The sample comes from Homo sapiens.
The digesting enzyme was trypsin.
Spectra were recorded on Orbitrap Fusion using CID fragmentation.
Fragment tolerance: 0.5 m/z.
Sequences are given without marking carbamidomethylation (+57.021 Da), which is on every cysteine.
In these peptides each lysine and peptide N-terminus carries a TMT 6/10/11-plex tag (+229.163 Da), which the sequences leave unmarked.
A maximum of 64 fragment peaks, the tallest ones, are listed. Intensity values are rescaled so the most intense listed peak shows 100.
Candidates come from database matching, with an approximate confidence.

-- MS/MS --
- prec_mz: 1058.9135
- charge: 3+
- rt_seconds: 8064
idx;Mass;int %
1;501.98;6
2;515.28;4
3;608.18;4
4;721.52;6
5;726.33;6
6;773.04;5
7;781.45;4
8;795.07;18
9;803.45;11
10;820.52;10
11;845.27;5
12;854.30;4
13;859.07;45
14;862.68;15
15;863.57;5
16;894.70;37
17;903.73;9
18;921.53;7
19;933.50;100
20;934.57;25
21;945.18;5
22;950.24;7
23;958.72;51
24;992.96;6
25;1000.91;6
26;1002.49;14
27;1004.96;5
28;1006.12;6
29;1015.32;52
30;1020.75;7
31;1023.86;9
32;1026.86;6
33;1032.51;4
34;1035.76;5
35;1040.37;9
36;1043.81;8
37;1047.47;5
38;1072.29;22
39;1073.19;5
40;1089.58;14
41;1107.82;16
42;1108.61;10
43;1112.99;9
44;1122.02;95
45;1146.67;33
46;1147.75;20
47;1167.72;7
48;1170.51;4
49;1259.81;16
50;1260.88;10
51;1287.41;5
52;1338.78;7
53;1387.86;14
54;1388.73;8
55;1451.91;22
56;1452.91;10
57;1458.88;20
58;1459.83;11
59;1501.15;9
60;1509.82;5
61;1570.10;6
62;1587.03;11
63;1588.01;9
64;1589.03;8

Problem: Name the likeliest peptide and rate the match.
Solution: NYTLVTVFGNLHQAQLGGVPGTYQLVR, probability 0.99

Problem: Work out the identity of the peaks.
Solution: y4 = 515.28, b4 = 721.52, b12++ = 795.07, b5-NH3 = 803.45, b5 = 820.52, b13++ = 859.07, y16++ = 862.68, b14++ = 894.70, b6 = 921.53, y8 = 933.50, y8 13C = 934.57, b15++ = 958.72, b16-H2O++ = 1006.12, b16++ = 1015.32, b7 = 1020.75, y9 = 1032.51, b17++ = 1043.81, b18++ = 1072.29, y10 = 1089.58, b19++ = 1122.02, y11 = 1146.67, y11 13C = 1147.75, b8 = 1167.72, y12 = 1259.81, y12 13C = 1260.88, b10 = 1338.78, y13 = 1387.86, y13 13C = 1388.73, b11 = 1451.91, b11 13C = 1452.91, y14 = 1458.88, y14 13C = 1459.83, b26++ = 1501.15, y15 = 1587.03, y15 13C = 1588.01